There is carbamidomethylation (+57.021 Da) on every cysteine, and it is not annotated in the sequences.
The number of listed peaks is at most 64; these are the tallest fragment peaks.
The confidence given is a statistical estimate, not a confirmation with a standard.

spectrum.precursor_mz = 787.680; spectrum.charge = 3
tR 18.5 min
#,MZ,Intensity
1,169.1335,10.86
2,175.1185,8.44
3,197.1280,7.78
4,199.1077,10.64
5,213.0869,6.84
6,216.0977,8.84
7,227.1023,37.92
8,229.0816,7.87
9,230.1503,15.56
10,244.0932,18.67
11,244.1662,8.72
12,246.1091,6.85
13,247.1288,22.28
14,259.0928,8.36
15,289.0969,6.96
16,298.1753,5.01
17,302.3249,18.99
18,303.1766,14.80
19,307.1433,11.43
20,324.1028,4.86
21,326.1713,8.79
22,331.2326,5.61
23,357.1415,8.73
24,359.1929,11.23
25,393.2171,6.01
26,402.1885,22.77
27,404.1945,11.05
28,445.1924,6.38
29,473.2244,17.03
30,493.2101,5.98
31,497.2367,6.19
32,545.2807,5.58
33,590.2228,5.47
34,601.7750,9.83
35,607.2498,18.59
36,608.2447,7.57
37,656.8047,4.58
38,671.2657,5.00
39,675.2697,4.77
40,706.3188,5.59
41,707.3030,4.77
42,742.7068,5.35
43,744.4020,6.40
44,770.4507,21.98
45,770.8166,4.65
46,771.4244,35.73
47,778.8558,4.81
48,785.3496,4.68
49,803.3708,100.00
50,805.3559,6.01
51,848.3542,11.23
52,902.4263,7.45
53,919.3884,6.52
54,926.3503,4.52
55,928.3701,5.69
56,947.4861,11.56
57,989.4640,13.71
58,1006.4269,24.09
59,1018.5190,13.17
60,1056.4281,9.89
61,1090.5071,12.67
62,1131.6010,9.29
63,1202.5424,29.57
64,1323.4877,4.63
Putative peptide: TKYCSQCQSQTSVPVNGECK
How sure: very strong
Elemental formula: C94H153N29O36S3 | Calculated mass: 2360.0195 Da | Matched intensity: 33% | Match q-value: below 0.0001 | Observed mass: 2360.018 Da | Residues whose order the peaks leave open: T1-K2, C4-C7, S9-Q10, G17-E18, C19-K20
Labelled peaks: 230.1503 b2, 307.1433 y2, 393.2171 b3, 402.1885 y7^2+, 493.2101 y4, 497.2367 internal PVNGE, 590.2228 y5-NH3, 607.2498 y5, 706.3188 y6, 770.8166 b13-H2O^2+, 785.3496 y7-H2O, 803.3708 y7, 902.4263 y8, 928.3701 b7, 989.4640 y9, 1056.4281 b8, 1090.5071 y10

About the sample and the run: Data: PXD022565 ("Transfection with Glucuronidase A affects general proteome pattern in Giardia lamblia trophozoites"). The sample material stems from Giardia duodenalis assemblage B. Sample details: strain: WBC6; material: trophozoites; genotype: wild type (untransfected); medium: modified TYI-S-33. Protease used: trypsin. The fragmentation method was HCD, and the measurements were made on Q Exactive HF.